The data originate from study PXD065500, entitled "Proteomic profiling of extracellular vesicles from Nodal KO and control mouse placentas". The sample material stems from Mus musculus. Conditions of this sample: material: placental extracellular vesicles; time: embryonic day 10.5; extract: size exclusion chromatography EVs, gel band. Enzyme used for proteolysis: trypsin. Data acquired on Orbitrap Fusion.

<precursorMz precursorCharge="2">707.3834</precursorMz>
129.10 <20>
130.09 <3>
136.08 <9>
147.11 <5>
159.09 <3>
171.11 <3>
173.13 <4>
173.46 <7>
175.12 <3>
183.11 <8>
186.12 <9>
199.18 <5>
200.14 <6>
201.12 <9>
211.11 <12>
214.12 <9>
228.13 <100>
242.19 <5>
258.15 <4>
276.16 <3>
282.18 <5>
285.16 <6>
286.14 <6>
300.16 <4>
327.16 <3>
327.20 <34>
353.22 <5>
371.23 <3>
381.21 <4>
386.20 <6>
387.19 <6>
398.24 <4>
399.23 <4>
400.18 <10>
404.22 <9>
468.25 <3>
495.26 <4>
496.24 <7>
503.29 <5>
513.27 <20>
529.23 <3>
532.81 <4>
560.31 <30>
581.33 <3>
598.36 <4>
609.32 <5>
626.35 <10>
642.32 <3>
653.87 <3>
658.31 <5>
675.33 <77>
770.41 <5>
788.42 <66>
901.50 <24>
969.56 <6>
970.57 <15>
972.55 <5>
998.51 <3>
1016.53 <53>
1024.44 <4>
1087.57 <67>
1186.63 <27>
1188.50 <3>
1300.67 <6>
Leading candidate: INVADIIN(deam)GVQEK
Conf.: 99%
Formula: C61H104N16O22; Monoisotopic mass: 1412.7511 Da; Mass error: +0.8 ppm; Bond coverage: 12 of 12; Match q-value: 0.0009; Taxon: Mus musculus; Order not fixed by the main ion series: none
Peak assignments:
129.10 <20> <y1-18>
130.09 <3> <y1-17>
136.08 <9> <?>
147.11 <5> <y1>
159.09 <3> <?>
171.11 <3> <VA internal>
173.13 <4> <?>
173.46 <7> <?>
175.12 <3> <?>
183.11 <8> <?>
186.12 <9> <NV-28 internal>
199.18 <5> <?>
200.14 <6> <a2>
201.12 <9> <?>
211.11 <12> <b2-17>
214.12 <9> <NV internal>
228.13 <100> <b2>
242.19 <5> <?>
258.15 <4> <y2-18>
276.16 <3> <y2>
282.18 <5> <?>
285.16 <6> <NVA internal>
286.14 <6> <VAD internal>
300.16 <4> <ADI internal>
327.16 <3> <?>
327.20 <34> <b3>
353.22 <5> <?>
371.23 <3> <?>
381.21 <4> <b4-17>
386.20 <6> <y3-18>
387.19 <6> <y3-17>
398.24 <4> <b4>
399.23 <4> <VADI internal>
400.18 <10> <NVAD internal>
404.22 <9> <y3>
468.25 <3> <?>
495.26 <4> <b5-18>
496.24 <7> <b5-17>
503.29 <5> <y4>
513.27 <20> <b5>
529.23 <3> <?>
532.81 <4> <?>
560.31 <30> <y5>
581.33 <3> <?>
598.36 <4> <a6>
609.32 <5> <b6-17>
626.35 <10> <b6>
642.32 <3> <?>
653.87 <3> <?>
658.31 <5> <y6-17>
675.33 <77> <y6>
770.41 <5> <y7-18>
788.42 <66> <y7>
901.50 <24> <y8>
969.56 <6> <?>
970.57 <15> <?>
972.55 <5> <?>
998.51 <3> <?>
1016.53 <53> <y9>
1024.44 <4> <?>
1087.57 <67> <y10>
1186.63 <27> <y11>
1188.50 <3> <?>
1300.67 <6> <y12>